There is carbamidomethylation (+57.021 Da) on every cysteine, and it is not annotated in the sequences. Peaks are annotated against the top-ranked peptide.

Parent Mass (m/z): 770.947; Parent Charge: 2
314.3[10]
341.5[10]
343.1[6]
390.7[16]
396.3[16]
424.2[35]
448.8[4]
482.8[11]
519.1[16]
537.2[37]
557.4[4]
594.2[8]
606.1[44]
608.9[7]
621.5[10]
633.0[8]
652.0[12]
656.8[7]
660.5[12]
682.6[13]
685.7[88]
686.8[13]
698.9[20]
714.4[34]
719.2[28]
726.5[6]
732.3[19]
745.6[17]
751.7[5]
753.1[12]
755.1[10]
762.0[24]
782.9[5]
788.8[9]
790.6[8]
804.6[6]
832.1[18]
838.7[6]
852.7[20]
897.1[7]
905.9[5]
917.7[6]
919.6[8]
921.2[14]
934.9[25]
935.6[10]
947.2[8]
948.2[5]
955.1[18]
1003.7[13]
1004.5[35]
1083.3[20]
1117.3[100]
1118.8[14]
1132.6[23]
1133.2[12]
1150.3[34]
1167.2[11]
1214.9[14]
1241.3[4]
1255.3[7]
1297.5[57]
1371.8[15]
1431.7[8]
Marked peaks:
- 606.1: y5
- 719.2: y6 +L
- 947.2: y8 +DL
- 1004.5: y9 +G
- 1117.3: y10 +L
- 608.9: y11(2+) +V
- 685.7: y13(2+) +PG
- 714.4: y14(2+) +G
- 424.2: b5
- 537.2: b6 +L
- 594.2: b7 +G
- 935.6: b10 +DLL
- 1150.3: b12 +SQ
- 1297.5: b13 +F
- 1132.6: b12-18
- 519.1: y4 or b6-18
- 762.0: p-18(2+)
- 948.2: y8+i
Candidate: IGPGVLGDLLSQFPK
Probability correct: 0.99
Other candidates: none close
PTMs: none | Formula: C72H117N17O20 | Theoretical neutral mass: 1539.8661 Da | Share of listed intensity explained: 53% | Bonds covered: 10 of 14 | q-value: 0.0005 | Taxon: Trichococcus patagoniensis

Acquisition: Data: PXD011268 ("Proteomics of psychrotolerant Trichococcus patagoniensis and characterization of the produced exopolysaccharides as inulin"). This one is from Trichococcus patagoniensis. Sample details: strain: DSM 18806T; material: cells; treatment: growth at 0 °C; extract: French press lysate, in-gel tryptic digest; fraction: gel slice c. Peptides were generated by digestion with trypsin. MS2 spectra: CID, acquired on LTQ Orbitrap. Low-resolution MS/MS; allow 0.5 m/z on fragment masses.